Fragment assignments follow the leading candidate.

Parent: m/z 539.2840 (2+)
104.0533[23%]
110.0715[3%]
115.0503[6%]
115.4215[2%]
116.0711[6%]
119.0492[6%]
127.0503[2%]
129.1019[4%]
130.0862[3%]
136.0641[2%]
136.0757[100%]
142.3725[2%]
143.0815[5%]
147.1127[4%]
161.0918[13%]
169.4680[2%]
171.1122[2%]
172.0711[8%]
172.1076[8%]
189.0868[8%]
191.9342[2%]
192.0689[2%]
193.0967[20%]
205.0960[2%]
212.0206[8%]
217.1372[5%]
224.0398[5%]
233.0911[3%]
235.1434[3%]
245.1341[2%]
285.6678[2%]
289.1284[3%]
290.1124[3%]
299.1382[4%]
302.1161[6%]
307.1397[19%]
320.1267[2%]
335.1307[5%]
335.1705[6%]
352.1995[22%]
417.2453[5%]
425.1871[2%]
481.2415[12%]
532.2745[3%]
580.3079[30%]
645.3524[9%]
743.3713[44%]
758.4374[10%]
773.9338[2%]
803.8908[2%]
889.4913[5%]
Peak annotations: 104.0533 (immonium M); 129.1019 (y1-H2O); 130.0862 (y1-NH3); 147.1127 (y1); 161.0918 (a2); 189.0868 (b2); 302.1161 (b3-H2O); 320.1267 (b3); 417.2453 (y4); 532.2745 (y5); 645.3524 (y6); 758.4374 (y7); 889.4913 (y8)
Rank 1: TSMLLDNGVK
Estimated confidence: 0.99
Molecular formula: C45H80N12O16S
Precursor mass error: -0.1 ppm
From protein: Aspartokinase 1 (dapG, Q04795)
Protein's organism: Bacillus subtilis
Specificity: one end was not made by the enzyme
Order not shown by the fragments: T1-S2, N7-V9

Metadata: Source organism: Bacillus subtilis subsp. subtilis str. 168. Experimental condition: strain: 168. The proteins were cleaved with trypsin. The mass spectrometer used for acquisition was Q Exactive.